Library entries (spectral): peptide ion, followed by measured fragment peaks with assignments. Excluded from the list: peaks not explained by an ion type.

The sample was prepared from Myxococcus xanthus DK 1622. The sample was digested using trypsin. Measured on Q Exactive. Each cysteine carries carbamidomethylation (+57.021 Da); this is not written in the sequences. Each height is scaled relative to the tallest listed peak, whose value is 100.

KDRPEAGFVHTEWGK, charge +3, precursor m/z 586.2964
129.103	100	y1-H2O
130.087	51	y1-NH3
147.113	61	y1
159.091	25	Imm-W
186.123	17	y2-H2O
204.134	50	y2
226.117	12	b2-H2O
237.133	13	internal VH
239.112	12	internal HT
368.153	13	internal HTE
370.179	23	y6-H2O++
379.185	55	y6++
390.213	53	y3
400.226	12	b3
428.719	19	y7++
451.229	32	b8++
501.253	12	y4-H2O
519.250	15	y4
569.291	29	b10++
580.284	10	prec-H2O+++
580.626	19	prec-NH3+++
602.301	11	y5-H2O
610.803	14	b11-H2O++
620.305	69	y5
626.319	10	b5
675.322	13	b12-H2O++
684.333	20	b12++
739.348	17	y6-H2O
754.381	24	b7
757.365	76	y6
797.365	11	b14-NH3++
805.880	14	b14++
806.391	17	y14-NH3++
814.881	13	y14++
856.433	18	y7
884.416	12	b8-NH3
901.453	52	b8
972.525	44	a9
983.484	9	b9-NH3
1000.521	41	b9
How sure: 0.99

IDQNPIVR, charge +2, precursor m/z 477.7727
70.066	35	Imm-P
72.082	57	Imm-V
84.045	8	Imm-Q-NH3
86.097	100	Imm-L/I
101.071	12	Imm-Q
112.087	9	Imm-R-NH3
157.109	7	y1-H2O
158.092	4	y1-NH3
175.119	36	y1
201.123	14	a2
229.118	11	b2
274.187	5	y2
484.325	19	y4
726.425	9	y6
841.454	11	y7
How sure: 0.98

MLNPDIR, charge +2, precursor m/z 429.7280
70.066	45	Imm-P
86.097	100	Imm-L/I
87.056	10	Imm-N
104.053	48	Imm-M
112.087	3	Imm-R-NH3
158.092	4	y1-NH3
175.119	26	y1
185.092	3	internal PD-CO
212.103	3	internal NP
213.087	5	internal PD
217.137	79	a2
228.134	6	internal LN
245.132	16	b2
250.645	6	y4++
271.176	3	y2-NH3
288.203	97	y2
403.230	9	y3
500.283	20	y4
597.299	5	y5-NH3
614.325	28	y5
727.408	9	y6
How sure: 0.99

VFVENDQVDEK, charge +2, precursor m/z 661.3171
101.071	3	Imm-Q
102.055	2	Imm-E
120.081	80	Imm-F
129.102	13	y1-H2O
130.086	7	y1-NH3
147.113	11	y1
201.123	15	internal VE-CO
216.098	3	internal EN-CO
219.149	100	a2
228.134	3	internal QV
229.118	28	internal VE
244.092	4	internal EN
247.144	89	b2
258.146	10	y2-H2O
276.156	10	y2
343.163	2	internal VEN
346.211	7	b3
391.183	11	y3
490.249	3	y4
618.310	10	y5
733.334	10	y6
847.380	23	y7
958.409	4	y8-H2O
976.418	26	y8
1075.491	34	y9
How sure: 0.99